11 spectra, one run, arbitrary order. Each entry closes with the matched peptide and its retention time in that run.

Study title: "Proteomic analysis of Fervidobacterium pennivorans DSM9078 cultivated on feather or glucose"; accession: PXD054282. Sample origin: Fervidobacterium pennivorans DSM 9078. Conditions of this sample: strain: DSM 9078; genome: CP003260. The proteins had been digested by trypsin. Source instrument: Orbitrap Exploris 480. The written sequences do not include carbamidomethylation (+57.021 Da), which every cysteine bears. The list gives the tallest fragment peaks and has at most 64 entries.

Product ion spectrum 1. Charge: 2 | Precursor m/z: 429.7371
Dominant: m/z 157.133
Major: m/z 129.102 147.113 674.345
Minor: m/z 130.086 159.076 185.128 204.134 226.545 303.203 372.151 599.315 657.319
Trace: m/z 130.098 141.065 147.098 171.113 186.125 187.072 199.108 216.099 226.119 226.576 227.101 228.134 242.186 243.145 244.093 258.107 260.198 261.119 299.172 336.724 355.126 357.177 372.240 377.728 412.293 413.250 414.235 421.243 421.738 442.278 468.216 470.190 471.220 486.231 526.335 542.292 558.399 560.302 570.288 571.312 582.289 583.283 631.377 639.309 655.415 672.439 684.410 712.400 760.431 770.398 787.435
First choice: ALNEQVGK, 0.99
What each peak is: 129.102 is y1-H2O+ | 130.086 is y1-NH3+ | 147.113 is y1+ | 157.133 is a2+ | 185.128 is b2+ | 186.125 is y2-H2O+ | 204.134 is y2+ | 216.099 is NE-CO internal | 228.134 is LN internal | 244.093 is NE internal | 258.107 is EQ internal | 299.172 is b3+ | 303.203 is y3+ | 357.177 is LNE internal | 372.151 is NEQ internal | 413.250 is y4-H2O+ | 414.235 is y4-NH3+ | 471.220 is NEQV internal | 542.292 is y5-H2O+ | 560.302 is y5+ | 657.319 is y6-NH3+ | 674.345 is y6+ | 770.398 is y7-NH3+ | 787.435 is y7+
Probable second peptide in the scan: DANKGLIK, charge 2, m/z 429.76; its peaks: 187.072 is b2+ | 260.198 is y2+ | 486.231 is b5+ | 558.399 is y5+ | 599.315 is b6+ | 672.439 is y6+ | 712.400 is b7+
RT: 17.6 min

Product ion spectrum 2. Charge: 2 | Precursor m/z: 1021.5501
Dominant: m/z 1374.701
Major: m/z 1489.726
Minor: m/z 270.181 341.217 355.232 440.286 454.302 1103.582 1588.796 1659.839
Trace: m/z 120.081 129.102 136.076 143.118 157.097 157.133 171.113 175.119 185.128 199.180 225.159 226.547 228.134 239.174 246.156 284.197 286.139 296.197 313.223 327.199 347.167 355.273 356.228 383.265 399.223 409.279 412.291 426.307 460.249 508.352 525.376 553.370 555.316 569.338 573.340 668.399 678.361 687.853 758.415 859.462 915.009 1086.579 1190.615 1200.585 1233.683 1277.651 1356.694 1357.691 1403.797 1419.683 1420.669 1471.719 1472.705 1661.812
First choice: VGIIAVDPSSPFTGGALLGDR, 0.99
What each peak is: 120.081 is imm. F | 129.102 is a2+ | 143.118 is GI-CO internal | 157.097 is b2+ | 157.133 is IA-CO internal | 171.113 is GI internal | 175.119 is y1+ | 185.128 is IA internal | 270.181 is b3+ | 284.197 is GII internal | 286.139 is AVD internal | 347.167 is y3+ | 355.232 is GIIA internal | 383.265 is b4+ | 399.223 is IAVD internal | 426.307 is a5+ | 454.302 is b5+ | 460.249 is y4+ | 525.376 is a6+ | 553.370 is b6+ | 573.340 is y5+ | 668.399 is b7+ | 687.853 is y14++ | 758.415 is y8+ | 859.462 is y9+ | 1103.582 is y11+ | 1190.615 is y12+ | 1277.651 is y13+ | 1356.694 is y14-H2O+ | 1357.691 is y14-H2O+ M+1 | 1374.701 is y14+ | 1471.719 is y15-H2O+ | 1472.705 is y15-NH3+ | 1489.726 is y15+ | 1588.796 is y16+ | 1659.839 is y17+
RT: 96.7 min

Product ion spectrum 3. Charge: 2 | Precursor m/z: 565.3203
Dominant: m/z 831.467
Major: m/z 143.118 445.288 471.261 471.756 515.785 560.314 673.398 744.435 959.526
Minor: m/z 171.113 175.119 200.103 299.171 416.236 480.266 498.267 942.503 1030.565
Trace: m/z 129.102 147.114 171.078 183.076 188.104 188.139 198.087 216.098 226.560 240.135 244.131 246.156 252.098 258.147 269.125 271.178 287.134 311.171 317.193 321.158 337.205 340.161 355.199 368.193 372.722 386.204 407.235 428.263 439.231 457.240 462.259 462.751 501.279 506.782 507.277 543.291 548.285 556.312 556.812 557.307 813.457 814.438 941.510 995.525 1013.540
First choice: VAQSAIDKAAR, 0.99
What each peak is: 143.118 is a2+ | 171.113 is b2+ | 175.119 is y1+ | 188.104 is QS-CO internal | 198.087 is QS-H2O internal | 200.103 is AQ internal | 216.098 is QS internal | 244.131 is DK internal | 246.156 is y2+ | 269.125 is AQS-H2O internal | 271.178 is a3+ | 287.134 is AQS internal | 299.171 is b3+ | 317.193 is y3+ | 337.205 is y6++ | 368.193 is b4-H2O+ | 372.722 is y7++ | 386.204 is b4+ | 416.236 is y8++ | 428.263 is y4-NH3+ | 439.231 is b5-H2O+ | 445.288 is y4+ | 457.240 is b5+ | 471.261 is y9-H2O++ | 471.756 is y9-NH3++ | 480.266 is y9++ | 506.782 is y10-H2O++ | 507.277 is y10-NH3++ | 515.785 is y10++ | 543.291 is y5-NH3+ | 556.312 is precursor-H2O++ | 556.812 is precursor-H2O++ M+1 | 560.314 is y5+ | 673.398 is y6+ | 744.435 is y7+ | 814.438 is y8-NH3+ | 831.467 is y8+ | 941.510 is y9-H2O+ | 942.503 is y9-NH3+ | 959.526 is y9+ | 1013.540 is y10-NH3+ | 1030.565 is y10+
RT: 16.4 min

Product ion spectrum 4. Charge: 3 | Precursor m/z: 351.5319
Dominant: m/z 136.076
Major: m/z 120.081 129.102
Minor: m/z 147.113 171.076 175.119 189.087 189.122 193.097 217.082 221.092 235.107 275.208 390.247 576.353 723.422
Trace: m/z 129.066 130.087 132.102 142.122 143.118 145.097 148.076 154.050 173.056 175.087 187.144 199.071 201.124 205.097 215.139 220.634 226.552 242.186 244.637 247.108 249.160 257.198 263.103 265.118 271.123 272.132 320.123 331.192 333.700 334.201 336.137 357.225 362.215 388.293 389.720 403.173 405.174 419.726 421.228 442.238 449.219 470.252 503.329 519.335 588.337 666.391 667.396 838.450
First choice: ITDFGMIKK, 0.99
What each peak is: 120.081 is imm. F | 129.102 is y1-H2O+ | 130.087 is y1-NH3+ | 147.113 is y1+ | 187.144 is a2+ | 215.139 is b2+ | 257.198 is y2-H2O+ | 275.208 is y2+ | 320.123 is DFG internal | 336.137 is FGM internal | 362.215 is y6++ | 388.293 is y3+ | 419.726 is y7++ | 449.219 is FGMI internal | 470.252 is y8++ | 519.335 is y4+ | 576.353 is y5+ | 723.422 is y6+ | 838.450 is y7+
RT: 38.2 min

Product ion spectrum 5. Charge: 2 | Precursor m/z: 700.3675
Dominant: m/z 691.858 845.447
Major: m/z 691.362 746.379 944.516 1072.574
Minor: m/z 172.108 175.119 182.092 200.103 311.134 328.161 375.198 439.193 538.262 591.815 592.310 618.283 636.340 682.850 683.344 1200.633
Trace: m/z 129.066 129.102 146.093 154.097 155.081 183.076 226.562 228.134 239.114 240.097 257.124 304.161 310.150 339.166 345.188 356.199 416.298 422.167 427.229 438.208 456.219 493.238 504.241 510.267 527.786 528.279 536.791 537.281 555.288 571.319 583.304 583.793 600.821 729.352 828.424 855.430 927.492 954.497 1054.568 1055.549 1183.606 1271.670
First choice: QAQQVVKNEAER, 0.99
What each peak is: 172.108 is a2+ | 175.119 is y1+ | 182.092 is b2-H2O+ | 183.076 is b2-NH3+ | 200.103 is b2+ | 228.134 is QV internal | 257.124 is QQ internal | 304.161 is y2+ | 310.150 is b3-H2O+ | 311.134 is b3-NH3+ | 328.161 is b3+ | 375.198 is y3+ | 427.229 is AQQV internal | 438.208 is b4-H2O+ | 439.193 is b4-NH3+ | 456.219 is b4+ | 504.241 is y4+ | 527.786 is y9-H2O++ | 528.279 is y9-NH3++ | 536.791 is y9++ | 537.281 is b5-H2O+ | 538.262 is b5-NH3+ | 555.288 is b5+ | 591.815 is y10-H2O++ | 592.310 is y10-NH3++ | 600.821 is y10++ | 618.283 is y5+ | 636.340 is y11++ | 691.362 is precursor-H2O++ | 691.858 is precursor-NH3++ | 729.352 is y6-NH3+ | 746.379 is y6+ | 828.424 is y7-NH3+ | 845.447 is y7+ | 927.492 is y8-NH3+ | 944.516 is y8+ | 1054.568 is y9-H2O+ | 1055.549 is y9-NH3+ | 1072.574 is y9+ | 1183.606 is y10-NH3+ | 1200.633 is y10+ | 1271.670 is y11+
RT: 14.9 min

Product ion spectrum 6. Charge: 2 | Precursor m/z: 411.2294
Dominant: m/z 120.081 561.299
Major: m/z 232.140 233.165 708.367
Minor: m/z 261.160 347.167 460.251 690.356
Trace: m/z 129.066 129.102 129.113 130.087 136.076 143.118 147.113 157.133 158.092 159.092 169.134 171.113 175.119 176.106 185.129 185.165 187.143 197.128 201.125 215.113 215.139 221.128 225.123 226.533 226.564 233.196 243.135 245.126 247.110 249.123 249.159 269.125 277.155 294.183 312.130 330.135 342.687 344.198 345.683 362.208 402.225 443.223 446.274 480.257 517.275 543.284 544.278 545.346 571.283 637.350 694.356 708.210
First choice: LFTLDGR, 0.99
What each peak is: 120.081 is imm. F | 129.113 is imm. R | 158.092 is y1-NH3+ | 175.119 is y1+ | 187.143 is TL-CO internal | 197.128 is TL-H2O internal | 215.113 is y2-NH3+ | 215.139 is TL internal | 221.128 is FT-CO internal | 232.140 is y2+ | 233.165 is a2+ | 249.123 is FT internal | 261.160 is b2+ | 344.198 is b3-H2O+ | 345.683 is y6-H2O++ | 347.167 is y3+ | 362.208 is b3+ | 402.225 is precursor-H2O++ | 443.223 is y4-NH3+ | 460.251 is y4+ | 543.284 is y5-H2O+ | 544.278 is y5-NH3+ | 561.299 is y5+ | 690.356 is y6-H2O+ | 708.367 is y6+
RT: 54.1 min

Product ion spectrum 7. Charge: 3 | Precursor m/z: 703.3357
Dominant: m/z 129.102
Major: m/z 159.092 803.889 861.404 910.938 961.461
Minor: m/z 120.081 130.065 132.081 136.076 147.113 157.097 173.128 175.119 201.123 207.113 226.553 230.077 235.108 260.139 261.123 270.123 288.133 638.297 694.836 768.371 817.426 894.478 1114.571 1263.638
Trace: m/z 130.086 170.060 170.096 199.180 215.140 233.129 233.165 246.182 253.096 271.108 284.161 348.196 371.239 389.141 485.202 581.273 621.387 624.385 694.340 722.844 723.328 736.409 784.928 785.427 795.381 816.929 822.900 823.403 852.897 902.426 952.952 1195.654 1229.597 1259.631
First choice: WTVDAFLNSSFEGGRHER, 0.99
What each peak is: 120.081 is imm. F | 159.092 is imm. W | 173.128 is TV-CO internal | 175.119 is y1+ | 201.123 is TV internal | 207.113 is SF-CO internal | 235.108 is SF internal | 260.139 is a2+ | 270.123 is b2-H2O+ | 288.133 is b2+ | 581.273 is y10++ | 638.297 is y11++ | 694.340 is y6-NH3+ | 694.836 is y12++ | 768.371 is y13++ | 795.381 is y14-NH3++ | 803.889 is y14++ | 852.897 is y15-NH3++ | 861.404 is y15++ | 902.426 is y16-NH3++ | 910.938 is y16++ | 952.952 is y17-NH3++ | 961.461 is y17++
RT: 72.2 min

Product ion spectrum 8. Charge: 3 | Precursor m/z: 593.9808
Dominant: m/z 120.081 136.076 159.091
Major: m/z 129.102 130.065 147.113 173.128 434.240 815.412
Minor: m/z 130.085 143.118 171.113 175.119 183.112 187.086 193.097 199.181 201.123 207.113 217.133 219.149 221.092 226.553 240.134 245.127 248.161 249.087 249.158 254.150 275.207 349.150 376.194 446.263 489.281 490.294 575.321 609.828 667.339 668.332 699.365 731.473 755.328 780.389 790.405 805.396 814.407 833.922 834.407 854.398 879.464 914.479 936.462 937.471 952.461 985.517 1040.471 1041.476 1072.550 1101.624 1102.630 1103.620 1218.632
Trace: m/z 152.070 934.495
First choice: LGYIDPNKVLQNYDK, 0.99
What each peak is: 129.102 is y1-H2O+ | 130.085 is y1-NH3+ | 136.076 is imm. Y | 143.118 is a2+ | 147.113 is y1+ | 171.113 is b2+ | 609.828 is y10++ | 667.339 is y11++ | 780.389 is y6+ | 833.922 is y14++ | 879.464 is y7+ | 1218.632 is y10+
RT: 70.4 min

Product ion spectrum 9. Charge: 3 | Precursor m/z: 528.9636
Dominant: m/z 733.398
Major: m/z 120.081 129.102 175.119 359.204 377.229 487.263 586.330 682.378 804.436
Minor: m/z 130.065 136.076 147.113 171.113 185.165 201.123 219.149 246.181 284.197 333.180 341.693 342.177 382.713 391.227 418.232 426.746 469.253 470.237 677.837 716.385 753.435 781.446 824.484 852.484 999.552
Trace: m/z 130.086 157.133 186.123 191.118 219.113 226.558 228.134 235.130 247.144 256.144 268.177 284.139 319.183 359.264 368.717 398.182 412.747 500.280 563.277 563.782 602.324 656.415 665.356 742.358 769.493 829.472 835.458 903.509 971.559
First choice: KRPWNVAFVQPSR, 0.99
What each peak is: 120.081 is imm. F | 171.113 is VA internal | 175.119 is y1+ | 191.118 is AF-CO internal | 219.113 is AF internal | 219.149 is FV-CO internal | 228.134 is VQ internal | 235.130 is y4-H2O++ | 247.144 is FV internal | 256.144 is PW-CO internal | 268.177 is b2-NH3+ | 284.139 is PW internal | 333.180 is b5-NH3++ | 341.693 is b5++ | 342.177 is y3-NH3+ | 359.204 is y3+ | 382.713 is b6-NH3++ | 391.227 is b6++ | 398.182 is PWN internal | 418.232 is b7-NH3++ | 426.746 is b7++ | 469.253 is y4-H2O+ | 470.237 is y4-NH3+ | 487.263 is y4+ | 500.280 is b8++ | 586.330 is y5+ | 665.356 is b5-NH3+ | 682.378 is b5+ | 733.398 is y6+ | 781.446 is b6+ | 804.436 is y7+ | 824.484 is a7+ | 835.458 is b7-NH3+ | 852.484 is b7+ | 903.509 is y8+ | 971.559 is a8+ | 999.552 is b8+
RT: 40.2 min

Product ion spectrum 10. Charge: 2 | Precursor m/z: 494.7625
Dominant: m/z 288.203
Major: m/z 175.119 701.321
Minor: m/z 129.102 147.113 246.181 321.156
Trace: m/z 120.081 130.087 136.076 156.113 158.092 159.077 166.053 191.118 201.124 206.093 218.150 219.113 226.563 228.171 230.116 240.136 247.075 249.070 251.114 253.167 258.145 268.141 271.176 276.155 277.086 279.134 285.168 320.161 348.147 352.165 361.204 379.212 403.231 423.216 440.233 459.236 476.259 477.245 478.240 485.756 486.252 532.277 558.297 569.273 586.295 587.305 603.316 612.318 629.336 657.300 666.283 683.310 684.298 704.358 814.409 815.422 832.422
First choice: QRTAEDIR, 0.99
What each peak is: 158.092 is y1-NH3+ | 175.119 is y1+ | 268.141 is b2-NH3+ | 271.176 is y2-NH3+ | 285.168 is b2+ | 288.203 is y2+ | 403.231 is y3+ | 485.756 is precursor-H2O++ | 486.252 is precursor-NH3++ | 532.277 is y4+ | 558.297 is a5+ | 569.273 is b5-NH3+ | 586.295 is b5+ | 603.316 is y5+ | 683.310 is b6-H2O+ | 684.298 is b6-NH3+ | 701.321 is b6+ | 704.358 is y6+ | 814.409 is b7+
RT: 14.1 min

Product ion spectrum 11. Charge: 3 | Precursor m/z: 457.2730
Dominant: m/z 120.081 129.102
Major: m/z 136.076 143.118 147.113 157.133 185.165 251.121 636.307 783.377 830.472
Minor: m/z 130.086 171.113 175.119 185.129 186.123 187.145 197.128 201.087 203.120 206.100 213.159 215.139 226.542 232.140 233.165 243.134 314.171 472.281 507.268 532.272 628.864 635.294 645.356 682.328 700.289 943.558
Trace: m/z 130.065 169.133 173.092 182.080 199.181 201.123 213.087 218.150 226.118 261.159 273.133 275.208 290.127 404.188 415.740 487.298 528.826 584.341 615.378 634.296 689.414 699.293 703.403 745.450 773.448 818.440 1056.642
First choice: IAEILGKIGEQAK, 0.99
What each peak is: 129.102 is y1-H2O+ | 130.086 is y1-NH3+ | 147.113 is y1+ | 157.133 is a2+ | 185.129 is b2+ | 201.123 is y2-NH3+ | 218.150 is y2+ | 314.171 is b3+ | 415.740 is y8++ | 472.281 is y9++ | 528.826 is y10++ | 532.272 is y5+ | 584.341 is y11-H2O++ | 628.864 is y12++ | 645.356 is y6+ | 773.448 is y7+ | 830.472 is y8+ | 943.558 is y9+ | 1056.642 is y10+
RT: 50.9 min